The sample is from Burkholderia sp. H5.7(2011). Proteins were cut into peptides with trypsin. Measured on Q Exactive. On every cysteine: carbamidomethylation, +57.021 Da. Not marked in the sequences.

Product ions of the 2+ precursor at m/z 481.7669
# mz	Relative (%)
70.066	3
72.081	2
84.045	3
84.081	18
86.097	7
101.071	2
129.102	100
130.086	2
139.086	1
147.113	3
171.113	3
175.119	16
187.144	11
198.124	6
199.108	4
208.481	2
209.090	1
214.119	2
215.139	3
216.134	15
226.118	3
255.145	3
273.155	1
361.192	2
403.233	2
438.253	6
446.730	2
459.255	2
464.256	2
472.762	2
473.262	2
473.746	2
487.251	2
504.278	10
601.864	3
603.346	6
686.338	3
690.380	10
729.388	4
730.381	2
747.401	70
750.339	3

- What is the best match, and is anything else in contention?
  SKGSVTLDR
How sure: 0.99

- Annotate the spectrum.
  {"747.40": "y7", "84.08": "K-NH3 immonium", "175.12": "y1", "216.13": "b2", "187.14": "internal TL-CO", "504.28": "y4", "690.38": "y6", "86.10": "L/I immonium", "603.35": "y5", "198.12": "b2-H2O", "438.25": "y8²⁺", "729.39": "y7-H2O", "199.11": "b2-NH3", "255.15": "b3-H2O", "215.14": "internal TL", "403.23": "y3", "730.38": "y7-NH3", "72.08": "V immonium", "459.26": "b5", "472.76": "p-H2O²⁺", "487.25": "y4-NH3", "273.16": "b3"}

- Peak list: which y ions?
  y1, y3, y4, y5, y6, y7 and y8.

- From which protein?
  Polyisoprenoid-binding protein (C5615_03450, A0A2S8J2Z0, Burkholderia cepacia), residues 56 to 64.